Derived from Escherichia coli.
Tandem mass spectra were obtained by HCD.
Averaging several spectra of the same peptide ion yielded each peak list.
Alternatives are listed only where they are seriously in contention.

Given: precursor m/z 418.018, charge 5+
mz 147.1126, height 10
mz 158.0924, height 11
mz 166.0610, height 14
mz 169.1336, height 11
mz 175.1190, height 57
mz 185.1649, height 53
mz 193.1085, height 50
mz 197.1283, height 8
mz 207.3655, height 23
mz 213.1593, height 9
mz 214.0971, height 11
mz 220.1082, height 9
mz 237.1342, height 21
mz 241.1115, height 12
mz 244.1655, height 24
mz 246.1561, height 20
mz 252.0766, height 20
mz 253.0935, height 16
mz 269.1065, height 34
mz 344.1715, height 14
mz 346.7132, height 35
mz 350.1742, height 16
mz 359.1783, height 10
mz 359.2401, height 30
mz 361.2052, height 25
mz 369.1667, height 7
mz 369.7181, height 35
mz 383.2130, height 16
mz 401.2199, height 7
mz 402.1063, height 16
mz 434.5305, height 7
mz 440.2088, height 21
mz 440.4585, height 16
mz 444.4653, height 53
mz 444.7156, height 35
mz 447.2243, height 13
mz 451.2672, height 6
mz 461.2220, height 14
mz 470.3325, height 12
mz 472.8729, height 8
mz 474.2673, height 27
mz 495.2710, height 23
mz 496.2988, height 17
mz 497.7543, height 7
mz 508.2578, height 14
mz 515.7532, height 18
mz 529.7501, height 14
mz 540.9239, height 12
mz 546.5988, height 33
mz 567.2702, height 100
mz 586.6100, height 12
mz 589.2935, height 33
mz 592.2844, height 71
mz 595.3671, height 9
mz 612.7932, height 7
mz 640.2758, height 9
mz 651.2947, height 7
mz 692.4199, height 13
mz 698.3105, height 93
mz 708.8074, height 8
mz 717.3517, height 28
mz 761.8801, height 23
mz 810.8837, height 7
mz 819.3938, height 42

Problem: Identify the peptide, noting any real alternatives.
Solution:
* VLVHDAARPC(+57.02)LHQDDLAR	0.99

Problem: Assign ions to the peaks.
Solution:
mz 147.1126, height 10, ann ?
mz 158.0924, height 11, ann y1-NH3
mz 166.0610, height 14, ann ?
mz 169.1336, height 11, ann ?
mz 175.1190, height 57, ann y1
mz 185.1649, height 53, ann a2
mz 193.1085, height 50, ann ?
mz 197.1283, height 8, ann ?
mz 207.3655, height 23, ann ?
mz 213.1593, height 9, ann b2
mz 214.0971, height 11, ann ?
mz 220.1082, height 9, ann ?
mz 237.1342, height 21, ann ?
mz 241.1115, height 12, ann ?
mz 244.1655, height 24, ann ?
mz 246.1561, height 20, ann y2
mz 252.0766, height 20, ann ?
mz 253.0935, height 16, ann ?
mz 269.1065, height 34, ann ?
mz 344.1715, height 14, ann ?
mz 346.7132, height 35, ann ?
mz 350.1742, height 16, ann y6-H2O^2
mz 359.1783, height 10, ann y6^2
mz 359.2401, height 30, ann y3
mz 361.2052, height 25, ann ?
mz 369.1667, height 7, ann ?
mz 369.7181, height 35, ann ?
mz 383.2130, height 16, ann ?
mz 401.2199, height 7, ann ?
mz 402.1063, height 16, ann ?
mz 434.5305, height 7, ann ?
mz 440.2088, height 21, ann ?
mz 440.4585, height 16, ann ?
mz 444.4653, height 53, ann ?
mz 444.7156, height 35, ann ?
mz 447.2243, height 13, ann ?
mz 451.2672, height 6, ann ?
mz 461.2220, height 14, ann ?
mz 470.3325, height 12, ann ?
mz 472.8729, height 8, ann ?
mz 474.2673, height 27, ann y4
mz 495.2710, height 23, ann ?
mz 496.2988, height 17, ann ?
mz 497.7543, height 7, ann ?
mz 508.2578, height 14, ann y13^3
mz 515.7532, height 18, ann ?
mz 529.7501, height 14, ann ?
mz 540.9239, height 12, ann ?
mz 546.5988, height 33, ann y14^3
mz 567.2702, height 100, ann ?
mz 586.6100, height 12, ann ?
mz 589.2935, height 33, ann y5
mz 592.2844, height 71, ann y15^3
mz 595.3671, height 9, ann ?
mz 612.7932, height 7, ann y10^2
mz 640.2758, height 9, ann ?
mz 651.2947, height 7, ann ?
mz 692.4199, height 13, ann ?
mz 698.3105, height 93, ann ?
mz 708.8074, height 8, ann ?
mz 717.3517, height 28, ann y6
mz 761.8801, height 23, ann y13^2
mz 810.8837, height 7, ann y14-NH3^2
mz 819.3938, height 42, ann y14^2

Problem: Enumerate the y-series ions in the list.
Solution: y1, y2, y3, y4, y5, y6, y10, y13, y14 and y15.

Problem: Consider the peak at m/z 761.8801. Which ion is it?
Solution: At m/z 761.8801 the ion is y13^2, which denotes the last 13 residues (AARPCLHQDDLAR), charge 2+.

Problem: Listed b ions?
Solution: b2.